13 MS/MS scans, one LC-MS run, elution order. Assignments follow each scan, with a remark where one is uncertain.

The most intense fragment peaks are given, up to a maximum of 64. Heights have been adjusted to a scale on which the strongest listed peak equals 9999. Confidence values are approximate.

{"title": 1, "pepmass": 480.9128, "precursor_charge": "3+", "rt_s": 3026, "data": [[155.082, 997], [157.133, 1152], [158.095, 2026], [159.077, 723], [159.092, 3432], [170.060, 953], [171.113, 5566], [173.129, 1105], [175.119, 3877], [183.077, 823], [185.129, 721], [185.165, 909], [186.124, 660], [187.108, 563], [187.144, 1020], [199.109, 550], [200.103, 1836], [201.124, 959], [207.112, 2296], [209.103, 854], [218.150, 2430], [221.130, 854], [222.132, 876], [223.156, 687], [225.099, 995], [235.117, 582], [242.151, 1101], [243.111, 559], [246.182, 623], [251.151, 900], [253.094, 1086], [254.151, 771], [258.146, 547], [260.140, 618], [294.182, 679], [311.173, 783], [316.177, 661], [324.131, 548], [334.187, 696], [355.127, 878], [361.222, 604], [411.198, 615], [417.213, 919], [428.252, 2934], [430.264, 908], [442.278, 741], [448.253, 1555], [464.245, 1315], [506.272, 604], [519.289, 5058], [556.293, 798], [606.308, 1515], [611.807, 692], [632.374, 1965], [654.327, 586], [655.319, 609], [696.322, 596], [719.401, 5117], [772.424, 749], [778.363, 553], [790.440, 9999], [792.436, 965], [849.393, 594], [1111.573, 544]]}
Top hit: GAAQPSHALSC(cam)LAR with an M+2 precursor (high, 98%)
Formula: C59H99N21O19S
Calculated mass: 1437.7147 Da
Bonds covered: 7 of 13
Measured neutral mass: 1439.717 Da (M+2 peak)
Peaks accounted for:
158.095 y1-NH3+
175.119 y1+
200.103 b3+
260.140 y4++
417.213 b9++
464.245 y8++
506.272 internal-PSHAL
556.293 y10++
606.308 y5+
611.807 y11-NH3++
719.401 y6+
772.424 y7-H2O+
1111.573 y10+

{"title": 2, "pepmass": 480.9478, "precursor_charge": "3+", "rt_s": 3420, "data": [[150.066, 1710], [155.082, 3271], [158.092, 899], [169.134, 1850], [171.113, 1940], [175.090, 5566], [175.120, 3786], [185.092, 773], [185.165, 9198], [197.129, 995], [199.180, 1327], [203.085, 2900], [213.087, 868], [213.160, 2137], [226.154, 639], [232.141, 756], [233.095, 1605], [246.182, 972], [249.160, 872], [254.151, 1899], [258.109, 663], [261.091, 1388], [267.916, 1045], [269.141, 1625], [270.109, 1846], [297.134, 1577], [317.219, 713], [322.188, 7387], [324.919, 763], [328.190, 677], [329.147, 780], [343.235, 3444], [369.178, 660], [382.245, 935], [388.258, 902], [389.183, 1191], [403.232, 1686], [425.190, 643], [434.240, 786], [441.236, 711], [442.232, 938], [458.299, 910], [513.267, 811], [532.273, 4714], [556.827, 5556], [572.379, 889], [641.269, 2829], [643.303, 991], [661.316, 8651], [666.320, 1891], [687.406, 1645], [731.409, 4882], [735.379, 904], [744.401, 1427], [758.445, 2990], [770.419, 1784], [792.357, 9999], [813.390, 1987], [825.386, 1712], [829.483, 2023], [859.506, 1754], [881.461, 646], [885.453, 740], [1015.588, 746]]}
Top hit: LVDPGVKPYQPVK with an M+1 precursor (high, 99%)
Formula: C68H110N16O18
Calculated mass: 1438.8184 Da
Bonds covered: 7 of 12
Protein's organism: Bombyx mori
Measured neutral mass: 1439.822 Da (M+1 peak)
Peaks accounted for:
185.165 a2+
213.160 b2+
246.182 y2+
254.151 internal-PGV
270.109 internal-DPG
328.190 b3+
343.235 y3+
369.178 internal-VDPG
382.245 internal-PGVK
389.183 internal-PYQ
556.827 y10++
731.409 y6+
859.506 y7+
1015.588 y9+

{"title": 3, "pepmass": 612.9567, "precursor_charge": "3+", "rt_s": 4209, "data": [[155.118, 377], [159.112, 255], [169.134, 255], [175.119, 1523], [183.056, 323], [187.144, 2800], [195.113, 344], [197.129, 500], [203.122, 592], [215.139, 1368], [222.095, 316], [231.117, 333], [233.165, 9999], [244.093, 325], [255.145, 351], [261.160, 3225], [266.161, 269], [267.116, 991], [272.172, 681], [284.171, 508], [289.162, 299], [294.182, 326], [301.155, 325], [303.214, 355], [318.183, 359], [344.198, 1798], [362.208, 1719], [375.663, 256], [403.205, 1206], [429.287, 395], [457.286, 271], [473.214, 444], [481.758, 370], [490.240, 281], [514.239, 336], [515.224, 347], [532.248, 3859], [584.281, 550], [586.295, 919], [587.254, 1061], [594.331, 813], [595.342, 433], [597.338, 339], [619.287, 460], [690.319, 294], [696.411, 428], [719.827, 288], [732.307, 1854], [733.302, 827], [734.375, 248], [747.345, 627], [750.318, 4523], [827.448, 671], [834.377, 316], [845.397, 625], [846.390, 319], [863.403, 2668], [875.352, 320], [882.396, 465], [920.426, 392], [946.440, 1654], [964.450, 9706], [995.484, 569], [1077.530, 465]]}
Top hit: MYEENQNVMVEALHK with an M+2 precursor (low, 60%)
Measured neutral mass: 1835.848 Da (M+2 peak)
Peaks accounted for:
266.161 y2-H2O+
267.116 a2+
284.171 y2+
597.338 y5+
696.411 y6+
827.448 y7+

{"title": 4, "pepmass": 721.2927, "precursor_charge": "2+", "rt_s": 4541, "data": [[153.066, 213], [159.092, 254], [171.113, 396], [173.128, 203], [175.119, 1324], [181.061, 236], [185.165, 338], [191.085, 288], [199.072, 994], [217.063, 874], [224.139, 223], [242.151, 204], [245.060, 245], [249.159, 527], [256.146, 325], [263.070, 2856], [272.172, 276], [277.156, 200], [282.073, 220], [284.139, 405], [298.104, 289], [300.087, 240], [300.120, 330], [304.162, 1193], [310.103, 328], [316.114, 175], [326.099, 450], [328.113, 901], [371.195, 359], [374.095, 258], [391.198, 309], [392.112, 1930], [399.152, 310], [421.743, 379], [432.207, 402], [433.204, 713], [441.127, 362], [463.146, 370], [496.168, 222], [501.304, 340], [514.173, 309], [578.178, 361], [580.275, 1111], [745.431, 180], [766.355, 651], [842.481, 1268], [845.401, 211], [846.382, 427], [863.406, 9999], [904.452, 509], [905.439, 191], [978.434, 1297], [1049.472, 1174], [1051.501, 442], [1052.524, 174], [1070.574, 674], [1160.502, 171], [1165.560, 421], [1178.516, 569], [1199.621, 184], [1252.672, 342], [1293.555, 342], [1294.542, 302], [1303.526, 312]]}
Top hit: M(ox)DEADPWFEER with an M+1 precursor (high, 99%)
Formula: C62H85N15O23S
Calculated mass: 1439.5663 Da
Bonds covered: 9 of 10
Protein's organism: Bombyx mori
Measured neutral mass: 1440.571 Da (M+1 peak)
Peaks accounted for:
159.092 imm(W)
175.119 y1+
199.072 b2-CH4SO+
245.060 b2-H2O+
256.146 internal-PW-CO
263.070 b2+
284.139 internal-PW
298.104 internal-DEA-H2O
304.162 y2+
316.114 internal-DEA
328.113 b3-CH4SO+
392.112 b3+
399.152 b4-CH4SO+
432.207 y6++
433.204 y3+
463.146 b4+
578.178 b5+
580.275 y4+
766.355 y5+
845.401 y6-H2O+
846.382 y6-NH3+
863.406 y6+
978.434 y7+
1049.472 y8+
1160.502 y9-H2O+
1178.516 y9+

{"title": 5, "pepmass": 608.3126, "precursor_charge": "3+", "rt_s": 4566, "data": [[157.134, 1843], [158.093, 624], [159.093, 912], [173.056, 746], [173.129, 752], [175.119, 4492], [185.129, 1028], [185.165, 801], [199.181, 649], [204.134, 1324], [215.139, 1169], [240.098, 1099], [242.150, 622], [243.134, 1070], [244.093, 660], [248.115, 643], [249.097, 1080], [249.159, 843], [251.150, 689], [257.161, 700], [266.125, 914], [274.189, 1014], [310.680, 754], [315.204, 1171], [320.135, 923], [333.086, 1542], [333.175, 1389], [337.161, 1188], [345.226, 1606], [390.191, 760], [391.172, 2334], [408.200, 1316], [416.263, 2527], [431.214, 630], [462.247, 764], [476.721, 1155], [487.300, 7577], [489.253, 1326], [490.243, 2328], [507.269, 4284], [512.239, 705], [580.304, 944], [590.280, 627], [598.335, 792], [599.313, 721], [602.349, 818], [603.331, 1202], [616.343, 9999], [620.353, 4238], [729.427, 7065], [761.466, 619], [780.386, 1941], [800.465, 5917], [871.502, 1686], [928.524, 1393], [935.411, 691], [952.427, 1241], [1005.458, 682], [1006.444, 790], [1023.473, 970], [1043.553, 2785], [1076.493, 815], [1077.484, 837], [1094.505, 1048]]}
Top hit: QHAAVLC(cam)N(deam)GAALEAAAVR (high, 99%)
Formula: C76H127N25O25S
Calculated mass: 1821.9156 Da
Bonds covered: 16 of 17
Measured neutral mass: 1821.916 Da
Peaks accounted for:
157.134 internal-AL-CO
158.093 y1-NH3+
173.056 internal-N(deam)G
175.119 y1+
185.129 internal-AL
215.139 internal-LE-CO
242.150 internal-AAV
243.134 internal-LE
244.093 internal-N(deam)GA
248.115 b2-H2O+
249.097 b2-NH3+
257.161 y2-NH3+
266.125 b2+
274.189 y2+
310.680 b6++
320.135 b3-NH3+
333.086 internal-C(cam)N(deam)G
337.161 b3+
345.226 y3+
390.191 b4-H2O+
391.172 b4-NH3+
408.200 b4+
416.263 y4+
476.721 b9++
487.300 y5+
490.243 b5-NH3+
507.269 b5+
512.239 b10++
598.335 y6-H2O+
599.313 y6-NH3+
603.331 b6-NH3+
616.343 y6+
620.353 b6+
729.427 y7+
780.386 b7+
800.465 y8+
871.502 y9+
928.524 y10+
935.411 b9-NH3+
952.427 b9+
1005.458 b10-H2O+
1006.444 b10-NH3+
1023.473 b10+
1043.553 y11+
1076.493 b11-H2O+
1077.484 b11-NH3+
1094.505 b11+

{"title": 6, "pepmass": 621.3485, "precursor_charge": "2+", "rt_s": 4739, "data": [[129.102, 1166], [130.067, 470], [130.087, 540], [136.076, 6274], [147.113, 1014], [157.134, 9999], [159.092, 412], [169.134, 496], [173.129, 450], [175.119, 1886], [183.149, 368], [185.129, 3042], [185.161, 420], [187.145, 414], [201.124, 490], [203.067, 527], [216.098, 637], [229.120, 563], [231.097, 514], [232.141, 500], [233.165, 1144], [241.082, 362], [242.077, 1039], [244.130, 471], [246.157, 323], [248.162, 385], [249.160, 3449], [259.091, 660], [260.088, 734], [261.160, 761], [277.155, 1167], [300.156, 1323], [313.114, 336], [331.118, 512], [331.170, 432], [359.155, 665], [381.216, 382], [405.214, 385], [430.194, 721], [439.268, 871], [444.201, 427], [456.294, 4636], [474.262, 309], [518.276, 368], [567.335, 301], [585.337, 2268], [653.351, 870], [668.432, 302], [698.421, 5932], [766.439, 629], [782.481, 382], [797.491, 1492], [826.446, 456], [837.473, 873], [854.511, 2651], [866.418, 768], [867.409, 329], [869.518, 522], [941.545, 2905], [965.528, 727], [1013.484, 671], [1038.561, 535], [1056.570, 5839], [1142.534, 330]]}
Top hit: AIDSGVLEPIAR with an M+1 precursor (high, 99%)
Formula: C54H93N15O18
Calculated mass: 1239.6823 Da
Bonds covered: 9 of 11
Protein's organism: Bombyx mori
Measured neutral mass: 1240.682 Da (M+1 peak)
Peaks accounted for:
157.134 a2+
175.119 y1+
185.129 b2+
201.124 internal-ID-CO
203.067 internal-DS
229.120 internal-ID
242.077 internal-DSG-H2O
244.130 internal-SGV
246.157 y2+
260.088 internal-DSG
300.156 b3+
359.155 internal-DSGV
439.268 y4-NH3+
456.294 y4+
585.337 y5+
698.421 y6+
797.491 y7+
854.511 y8+
941.545 y9+
1038.561 y10-H2O+
1056.570 y10+

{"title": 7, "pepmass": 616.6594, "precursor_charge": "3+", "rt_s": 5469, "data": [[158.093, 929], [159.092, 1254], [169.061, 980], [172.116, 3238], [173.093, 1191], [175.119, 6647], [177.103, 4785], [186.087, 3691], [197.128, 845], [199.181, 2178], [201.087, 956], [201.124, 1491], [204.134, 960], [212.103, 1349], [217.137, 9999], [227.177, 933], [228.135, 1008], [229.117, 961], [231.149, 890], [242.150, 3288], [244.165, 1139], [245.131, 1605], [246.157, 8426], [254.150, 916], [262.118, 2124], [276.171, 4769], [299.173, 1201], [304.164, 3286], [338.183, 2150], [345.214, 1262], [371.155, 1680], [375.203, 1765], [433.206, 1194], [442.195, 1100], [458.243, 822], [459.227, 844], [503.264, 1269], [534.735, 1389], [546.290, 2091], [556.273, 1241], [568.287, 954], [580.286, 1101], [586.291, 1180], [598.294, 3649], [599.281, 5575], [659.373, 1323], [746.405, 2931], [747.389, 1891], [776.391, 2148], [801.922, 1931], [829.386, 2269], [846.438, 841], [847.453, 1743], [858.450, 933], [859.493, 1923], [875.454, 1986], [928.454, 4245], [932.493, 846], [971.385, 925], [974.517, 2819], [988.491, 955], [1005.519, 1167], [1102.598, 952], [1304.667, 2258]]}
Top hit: MIGQISDKDLSLLEER with an M+1 precursor (high, 99%)
Formula: C78H135N21O28S
Calculated mass: 1845.9506 Da
Bonds covered: 12 of 15
Protein's organism: Bombyx mori
Measured neutral mass: 1846.956 Da (M+1 peak)
Peaks accounted for:
158.093 y1-NH3+
175.119 y1+
217.137 a2+
245.131 b2+
299.173 internal-IGQ
304.164 y2+
433.206 y3+
546.290 y4+
586.291 b11-NH3++
659.373 y5+
746.405 y6+
801.922 y14++
858.450 y15++
859.493 y7+
974.517 y8+
988.491 b9+
1102.598 y9+
1304.667 y11+

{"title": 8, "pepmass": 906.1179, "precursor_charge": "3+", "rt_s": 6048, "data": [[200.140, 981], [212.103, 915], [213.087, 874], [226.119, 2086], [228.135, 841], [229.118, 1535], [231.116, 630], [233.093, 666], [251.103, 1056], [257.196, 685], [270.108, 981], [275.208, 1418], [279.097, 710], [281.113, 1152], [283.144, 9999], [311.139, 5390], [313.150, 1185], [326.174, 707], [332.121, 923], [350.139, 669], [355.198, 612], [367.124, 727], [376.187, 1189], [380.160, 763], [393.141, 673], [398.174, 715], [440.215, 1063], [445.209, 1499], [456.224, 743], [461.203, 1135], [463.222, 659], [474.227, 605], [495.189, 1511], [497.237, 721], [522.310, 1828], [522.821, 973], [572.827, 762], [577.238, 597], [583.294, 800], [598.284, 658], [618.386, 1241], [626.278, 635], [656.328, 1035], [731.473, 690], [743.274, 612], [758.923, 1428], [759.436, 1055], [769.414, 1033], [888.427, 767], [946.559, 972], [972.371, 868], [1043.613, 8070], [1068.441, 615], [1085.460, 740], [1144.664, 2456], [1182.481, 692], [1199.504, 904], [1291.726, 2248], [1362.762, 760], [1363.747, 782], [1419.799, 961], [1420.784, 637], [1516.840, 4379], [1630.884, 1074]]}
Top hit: YFYDNGPDINPGAFTPSQLTEIKK with an M+1 precursor (high, 99%)
Formula: C125H183N29O39
Calculated mass: 2714.3228 Da
Bonds covered: 13 of 23
Protein's organism: Bombyx mori
Measured neutral mass: 2715.332 Da (M+1 peak)
Peaks accounted for:
200.140 internal-IN-CO
212.103 internal-NP
213.087 internal-PD
226.119 internal-PGA
228.135 internal-IN
229.118 internal-DI
251.103 internal-YD-CO
257.196 y2-H2O+
270.108 internal-GPD
275.208 y2+
279.097 internal-YD
283.144 a2+
311.139 b2+
313.150 internal-PSQ
326.174 internal-PDI
393.141 internal-YDN
440.215 internal-PDIN
522.310 y9++
572.827 y10++
618.386 y5+
656.328 internal-PSQLTE
731.473 y6+
743.274 b6-NH3+
758.923 y14++
946.559 y8+
972.371 b8+
1043.613 y9+
1068.441 b9-NH3+
1085.460 b9+
1144.664 y10+
1182.481 b10-NH3+
1199.504 b10+
1291.726 y11+
1362.762 y12+
1419.799 y13+
1516.840 y14+
1630.884 y15+

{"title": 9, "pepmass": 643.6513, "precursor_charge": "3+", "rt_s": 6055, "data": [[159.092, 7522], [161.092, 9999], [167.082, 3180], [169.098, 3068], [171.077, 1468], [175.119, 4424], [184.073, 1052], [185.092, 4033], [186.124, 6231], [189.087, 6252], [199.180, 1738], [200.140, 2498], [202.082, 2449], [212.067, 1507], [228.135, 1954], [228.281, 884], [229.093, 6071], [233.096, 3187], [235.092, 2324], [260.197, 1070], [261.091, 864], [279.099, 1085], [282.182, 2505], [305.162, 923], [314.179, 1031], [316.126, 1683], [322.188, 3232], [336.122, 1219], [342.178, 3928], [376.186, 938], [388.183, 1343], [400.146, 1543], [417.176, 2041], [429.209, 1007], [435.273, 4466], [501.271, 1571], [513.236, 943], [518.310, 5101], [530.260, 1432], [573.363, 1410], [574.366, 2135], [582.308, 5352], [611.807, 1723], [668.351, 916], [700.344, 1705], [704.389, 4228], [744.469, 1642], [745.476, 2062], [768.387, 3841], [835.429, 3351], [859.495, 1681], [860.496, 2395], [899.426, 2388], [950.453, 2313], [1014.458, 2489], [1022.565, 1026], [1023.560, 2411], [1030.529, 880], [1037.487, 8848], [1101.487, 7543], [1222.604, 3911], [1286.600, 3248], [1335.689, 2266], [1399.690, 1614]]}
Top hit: TSNNIIK(cam)SDMWM(ox)IFR (medium, 75%)
Measured neutral mass: 1927.932 Da
Peaks accounted for:
159.092 imm(W)
161.092 a2+
171.077 b2-H2O+
175.119 y1+
184.073 internal-SN-H2O
189.087 b2+
200.140 internal-NI-CO
202.082 internal-SN
228.135 internal-NI
229.093 internal-NN
305.162 y2-NH3+
316.126 internal-SNN
322.188 y2+
342.178 internal-NNI
376.186 y5-NH3++
388.183 internal-K(cam)SD
400.146 b4-NH3+
417.176 b4+
429.209 internal-SNNI
435.273 y3+
501.271 internal-IK(cam)SD
513.236 b5-NH3+
518.310 y4-CH4SO+
530.260 b5+
582.308 y4+
668.351 y10-CH4SO++
700.344 y10++
704.389 y5-CH4SO+
768.387 y5+
835.429 y6-CH4SO+
899.426 y6+
950.453 y7-CH4SO+
1014.458 y7+
1037.487 y8-CH4SO+
1101.487 y8+
1222.604 y9-CH4SO+
1286.600 y9+
1335.689 y10-CH4SO+
1399.690 y10+

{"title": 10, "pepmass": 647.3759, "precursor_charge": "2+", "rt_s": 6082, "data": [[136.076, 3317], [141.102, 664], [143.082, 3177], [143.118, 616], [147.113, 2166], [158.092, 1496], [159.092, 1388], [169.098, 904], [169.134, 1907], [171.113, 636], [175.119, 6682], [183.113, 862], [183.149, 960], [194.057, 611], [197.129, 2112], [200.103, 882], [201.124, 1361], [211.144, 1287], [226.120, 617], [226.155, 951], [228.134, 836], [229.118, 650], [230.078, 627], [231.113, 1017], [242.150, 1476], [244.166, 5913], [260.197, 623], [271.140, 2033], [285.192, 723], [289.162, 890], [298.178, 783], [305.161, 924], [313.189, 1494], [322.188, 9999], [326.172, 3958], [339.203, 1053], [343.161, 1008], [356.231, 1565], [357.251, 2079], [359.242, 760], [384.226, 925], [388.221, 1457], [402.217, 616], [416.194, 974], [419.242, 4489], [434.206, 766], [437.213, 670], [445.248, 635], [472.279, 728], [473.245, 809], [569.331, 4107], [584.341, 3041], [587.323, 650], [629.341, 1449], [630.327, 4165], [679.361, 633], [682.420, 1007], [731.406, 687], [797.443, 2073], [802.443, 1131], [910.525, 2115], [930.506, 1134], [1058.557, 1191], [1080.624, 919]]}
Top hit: AAAGLLDLPN(deam)LPK (high, 99%)
Formula: C59H100N14O18
Calculated mass: 1292.7340 Da
Bonds covered: 11 of 12
Measured neutral mass: 1292.737 Da
Peaks accounted for:
143.082 b2+
147.113 y1+
200.103 internal-AAG
226.155 y2-H2O+
242.150 internal-AGL
244.166 y2+
271.140 b4+
313.189 internal-AAGL
326.172 internal-DLP
356.231 a5+
357.251 y3+
384.226 b5+
472.279 y4+
569.331 y5+
682.420 y6+
797.443 y7+
910.525 y8+
1080.624 y10+

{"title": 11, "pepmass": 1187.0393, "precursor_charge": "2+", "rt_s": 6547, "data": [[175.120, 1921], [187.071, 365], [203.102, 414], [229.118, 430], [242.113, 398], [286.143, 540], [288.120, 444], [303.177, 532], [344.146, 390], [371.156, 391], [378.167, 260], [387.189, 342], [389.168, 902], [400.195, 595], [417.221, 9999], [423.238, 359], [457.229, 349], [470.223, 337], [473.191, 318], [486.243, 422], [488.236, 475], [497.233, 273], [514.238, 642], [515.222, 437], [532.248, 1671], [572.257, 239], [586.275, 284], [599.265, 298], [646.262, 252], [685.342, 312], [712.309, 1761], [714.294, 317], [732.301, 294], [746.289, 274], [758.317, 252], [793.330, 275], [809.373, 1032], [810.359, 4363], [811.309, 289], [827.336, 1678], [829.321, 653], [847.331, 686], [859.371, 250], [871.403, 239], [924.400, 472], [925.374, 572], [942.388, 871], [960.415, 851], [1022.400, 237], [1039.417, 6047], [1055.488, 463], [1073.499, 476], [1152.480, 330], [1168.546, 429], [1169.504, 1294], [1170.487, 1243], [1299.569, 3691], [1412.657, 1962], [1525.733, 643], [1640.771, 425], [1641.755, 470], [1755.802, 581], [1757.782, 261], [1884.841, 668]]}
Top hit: TTGEVEDDLLIFPDDC(cam)EFTR with an M+1 precursor (high, 99%)
Formula: C102H154N24O39S
Calculated mass: 2371.0526 Da
Bonds covered: 13 of 19
Measured neutral mass: 2372.064 Da (M+1 peak)
Peaks accounted for:
175.120 y1+
187.071 internal-GE
203.102 b2+
229.118 internal-EV
242.113 b3-H2O+
286.143 internal-GEV
288.120 internal-TGE
344.146 internal-VED
371.156 b4-H2O+
378.167 internal-EFT
387.189 internal-TGEV
389.168 b4+
423.238 y3+
457.229 internal-DDLL
470.223 b5-H2O+
473.191 internal-EVED
488.236 b5+
599.265 b6-H2O+
712.309 y5+
714.294 b7-H2O+
732.301 b7+
827.336 y6+
829.321 b8-H2O+
847.331 b8+
960.415 b9+
1022.400 y8-NH3+
1039.417 y8+
1055.488 b10-H2O+
1073.499 b10+
1299.569 y10+
1412.657 y11+
1525.733 y12+
1640.771 y13+
1755.802 y14+
1884.841 y15+

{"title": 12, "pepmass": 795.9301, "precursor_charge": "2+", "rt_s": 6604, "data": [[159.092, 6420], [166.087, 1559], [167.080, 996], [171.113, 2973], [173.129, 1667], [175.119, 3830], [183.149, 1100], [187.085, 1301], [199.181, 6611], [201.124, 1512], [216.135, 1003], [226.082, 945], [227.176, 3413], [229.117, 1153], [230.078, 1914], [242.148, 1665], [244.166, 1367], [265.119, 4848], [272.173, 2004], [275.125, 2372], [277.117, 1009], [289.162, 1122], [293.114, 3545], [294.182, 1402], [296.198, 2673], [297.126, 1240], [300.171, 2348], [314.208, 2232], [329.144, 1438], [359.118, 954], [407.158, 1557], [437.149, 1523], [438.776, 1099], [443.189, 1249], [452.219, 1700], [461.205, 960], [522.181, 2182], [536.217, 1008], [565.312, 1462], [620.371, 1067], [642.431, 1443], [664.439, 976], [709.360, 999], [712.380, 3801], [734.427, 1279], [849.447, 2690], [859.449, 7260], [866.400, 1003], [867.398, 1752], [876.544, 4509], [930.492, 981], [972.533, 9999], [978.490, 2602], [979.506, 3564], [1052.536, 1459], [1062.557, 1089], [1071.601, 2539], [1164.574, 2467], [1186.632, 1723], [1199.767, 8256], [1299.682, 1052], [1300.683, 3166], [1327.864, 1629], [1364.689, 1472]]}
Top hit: LISLWEN(deam)NNVIFK (fairly high, 85%); LISLWENN(deam)NVIFK (very low, 10%)
The peaks do not settle the modification site.
Formula: C75H115N17O21
Calculated mass: 1589.8453 Da
Bonds covered: 8 of 12
Measured neutral mass: 1589.846 Da
Peaks accounted for (best match):
159.092 imm(W)
199.181 a2+
227.176 b2+
294.182 y2+
296.198 b3-H2O+
314.208 b3+
359.118 internal-EN(deam)N
443.189 internal-N(deam)NNV
620.371 y5+
734.427 y6+
849.447 y7+
978.490 y8+
1164.574 y9+
1364.689 y11+

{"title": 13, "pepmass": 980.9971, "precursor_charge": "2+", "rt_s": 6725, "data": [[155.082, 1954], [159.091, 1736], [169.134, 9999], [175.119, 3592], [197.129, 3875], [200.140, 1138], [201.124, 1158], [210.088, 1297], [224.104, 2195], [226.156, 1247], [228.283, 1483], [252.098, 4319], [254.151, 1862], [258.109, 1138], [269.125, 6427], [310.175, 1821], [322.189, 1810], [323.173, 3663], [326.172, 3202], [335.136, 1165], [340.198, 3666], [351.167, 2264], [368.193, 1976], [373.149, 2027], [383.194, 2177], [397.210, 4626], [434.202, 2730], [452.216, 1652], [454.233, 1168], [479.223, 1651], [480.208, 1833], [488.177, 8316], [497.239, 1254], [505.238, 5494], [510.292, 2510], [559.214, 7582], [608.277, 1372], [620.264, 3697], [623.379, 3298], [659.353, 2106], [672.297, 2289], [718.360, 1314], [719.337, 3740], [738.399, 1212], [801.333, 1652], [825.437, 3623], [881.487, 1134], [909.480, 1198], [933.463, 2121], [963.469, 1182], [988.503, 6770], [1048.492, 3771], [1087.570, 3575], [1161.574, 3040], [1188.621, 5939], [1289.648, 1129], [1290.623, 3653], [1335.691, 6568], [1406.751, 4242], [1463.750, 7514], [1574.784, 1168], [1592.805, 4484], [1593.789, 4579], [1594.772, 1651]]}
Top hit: NGPVEGAFTVYSDLLSYK with an M+1 precursor (fairly high, 90%)
Formula: C90H134N20O29
Calculated mass: 1958.9626 Da
Bonds covered: 13 of 17
Protein's organism: Bombyx mori
Measured neutral mass: 1959.980 Da (M+1 peak)
Peaks accounted for:
252.098 b3-NH3+
254.151 internal-GPV
258.109 internal-EGA
269.125 b3+
310.175 y2+
326.172 internal-PVE
340.198 a4+
351.167 b4-NH3+
368.193 b4+
383.194 internal-GPVE
397.210 y3+
454.233 internal-PVEGA
479.223 b5-H2O+
480.208 b5-NH3+
497.239 b5+
510.292 y4+
608.277 b7-NH3+
623.379 y5+
738.399 y6+
825.437 y7+
988.503 y8+
1087.570 y9+
1188.621 y10+
1335.691 y11+
1463.750 y13+
1574.784 y14-H2O+
1592.805 y14+

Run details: Sample species: Bombyx mori. Experimental condition: material: whole animal; time: egg, freshly laid (white); stage: egg. Peptides were generated by digestion with trypsin. Spectra from Orbitrap Exploris 480, fragmentation method HCD.